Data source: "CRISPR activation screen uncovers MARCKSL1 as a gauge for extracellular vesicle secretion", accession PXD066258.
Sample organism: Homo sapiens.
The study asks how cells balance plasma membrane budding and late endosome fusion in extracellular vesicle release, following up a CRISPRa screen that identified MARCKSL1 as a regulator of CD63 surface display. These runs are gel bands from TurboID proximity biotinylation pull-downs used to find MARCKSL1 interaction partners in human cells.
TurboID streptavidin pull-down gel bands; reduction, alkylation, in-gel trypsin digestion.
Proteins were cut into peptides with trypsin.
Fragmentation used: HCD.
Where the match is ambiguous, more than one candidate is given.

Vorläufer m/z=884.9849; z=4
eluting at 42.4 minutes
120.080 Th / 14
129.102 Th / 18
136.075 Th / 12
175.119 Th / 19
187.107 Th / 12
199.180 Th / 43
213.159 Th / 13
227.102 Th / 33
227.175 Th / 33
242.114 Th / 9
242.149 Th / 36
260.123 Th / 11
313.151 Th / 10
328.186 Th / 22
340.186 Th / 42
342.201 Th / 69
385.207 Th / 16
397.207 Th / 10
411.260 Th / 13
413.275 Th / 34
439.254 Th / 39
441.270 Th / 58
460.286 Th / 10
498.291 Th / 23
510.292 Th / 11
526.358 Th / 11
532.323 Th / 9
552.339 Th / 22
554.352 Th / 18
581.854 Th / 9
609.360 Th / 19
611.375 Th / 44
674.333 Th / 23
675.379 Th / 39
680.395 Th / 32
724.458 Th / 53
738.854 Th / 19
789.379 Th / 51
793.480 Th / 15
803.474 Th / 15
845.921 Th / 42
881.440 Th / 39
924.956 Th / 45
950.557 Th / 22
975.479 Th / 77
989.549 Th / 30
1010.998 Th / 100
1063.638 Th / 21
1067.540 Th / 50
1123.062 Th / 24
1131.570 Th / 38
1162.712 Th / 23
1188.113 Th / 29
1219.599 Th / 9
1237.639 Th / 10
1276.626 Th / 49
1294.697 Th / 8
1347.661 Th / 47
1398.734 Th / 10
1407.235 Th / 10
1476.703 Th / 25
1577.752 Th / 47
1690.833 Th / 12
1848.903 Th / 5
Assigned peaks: 175.12 -> y1 | 460.29 -> y4 | 675.38 -> y6 | 803.47 -> y7 | 989.55 -> y8 | 1219.60 -> y10 | 1276.63 -> y11 | 1347.66 -> y12 | 674.33 -> y12^2+ | 1476.70 -> y13 | 738.85 -> y13^2+ | 1577.75 -> y14 | 789.38 -> y14^2+ | 1690.83 -> y15 | 845.92 -> y15^2+ | 881.44 -> y16^2+ | 1848.90 -> y17 | 924.96 -> y17^2+ | 975.48 -> y18^2+ | 1011.00 -> y19^2+ | 1067.54 -> y20^2+ | 1131.57 -> y21^2+ | 1188.11 -> y22^2+ | 1237.64 -> y23^2+ | 1407.24 -> y26^2+ | 227.18 -> b2 | 342.20 -> b3 | 441.27 -> b4 | 554.35 -> b5 | 611.38 -> b6 | 724.46 -> b7 | 950.56 -> b9 | 1063.64 -> b10 | 1162.71 -> b11 | 1123.06 -> y21-17^2+ | 199.18 -> a2 | 413.28 -> a4 | 526.36 -> a5 | 213.16 -> internal VI | 227.10 -> internal PE | 242.11 -> internal ATS-18 | 242.15 -> internal IQ | 260.12 -> internal ATS | 328.19 -> internal LDV | 340.19 -> internal LPE | 385.21 -> internal DVIG | 397.21 -> internal GLPE | 439.25 -> internal PELV | 552.34 -> internal PELVI | 680.40 -> internal PELVIQ
Best hit: LLDVIGLPELVIQLATSAITEAGDDWKSQATLR, very high
Modified residues: none
Monoisotopic mass: 3535.9138 Da
Precursor error: -0.9 ppm
Explained intensity: 90%
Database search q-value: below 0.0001
From protein: Nuclear pore complex protein Nup160 (NUP160, Q12769)
Residues: 969-1001
Observed mass: 3535.910 Da
Stretches of unproven order: P8-E9, S28-Q29, A30-L32